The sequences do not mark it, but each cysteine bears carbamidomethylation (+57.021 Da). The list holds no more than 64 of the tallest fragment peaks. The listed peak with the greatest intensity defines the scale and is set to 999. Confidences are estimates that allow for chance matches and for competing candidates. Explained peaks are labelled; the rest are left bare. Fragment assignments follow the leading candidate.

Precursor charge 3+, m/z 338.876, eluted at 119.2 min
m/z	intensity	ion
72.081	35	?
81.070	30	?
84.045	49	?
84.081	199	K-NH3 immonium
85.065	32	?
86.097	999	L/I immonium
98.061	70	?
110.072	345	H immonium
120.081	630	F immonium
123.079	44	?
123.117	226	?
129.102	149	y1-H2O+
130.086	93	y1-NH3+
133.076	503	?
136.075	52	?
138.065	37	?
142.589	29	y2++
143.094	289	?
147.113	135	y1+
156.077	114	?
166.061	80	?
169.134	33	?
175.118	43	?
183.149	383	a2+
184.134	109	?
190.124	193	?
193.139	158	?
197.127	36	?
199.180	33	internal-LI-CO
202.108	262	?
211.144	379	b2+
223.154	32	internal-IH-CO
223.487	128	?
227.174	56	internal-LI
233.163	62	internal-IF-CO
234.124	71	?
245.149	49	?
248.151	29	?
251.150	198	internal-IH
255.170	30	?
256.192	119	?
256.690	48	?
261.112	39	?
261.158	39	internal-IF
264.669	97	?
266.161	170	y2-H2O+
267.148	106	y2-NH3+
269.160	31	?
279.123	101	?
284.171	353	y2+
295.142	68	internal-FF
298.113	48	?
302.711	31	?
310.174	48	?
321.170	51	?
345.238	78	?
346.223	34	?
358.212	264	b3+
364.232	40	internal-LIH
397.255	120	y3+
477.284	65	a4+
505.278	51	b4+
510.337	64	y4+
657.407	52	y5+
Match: PIFFLIHK [high]
Modifications: none; Chemical formula: C53H79N11O9; Monoisotopic mass: 1013.6062 Da; Bond coverage: 6 of 7; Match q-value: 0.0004; Protein match: Thioredoxin domain-containing protein (txdc-12.2, Q9N5S7); Species: Caenorhabditis elegans; Measured neutral mass: 1013.606 Da; Residues whose order the peaks leave open: P1-I2

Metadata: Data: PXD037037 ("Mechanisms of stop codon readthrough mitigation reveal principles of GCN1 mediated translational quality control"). Organisms in this study: Caenorhabditis elegans and Homo sapiens. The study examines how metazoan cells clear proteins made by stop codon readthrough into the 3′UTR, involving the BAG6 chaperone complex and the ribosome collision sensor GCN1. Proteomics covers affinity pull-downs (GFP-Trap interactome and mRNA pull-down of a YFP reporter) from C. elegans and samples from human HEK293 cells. Proteins were subjected to digestion with trypsin. Fragmentation: HCD; instrument: Q Exactive HF.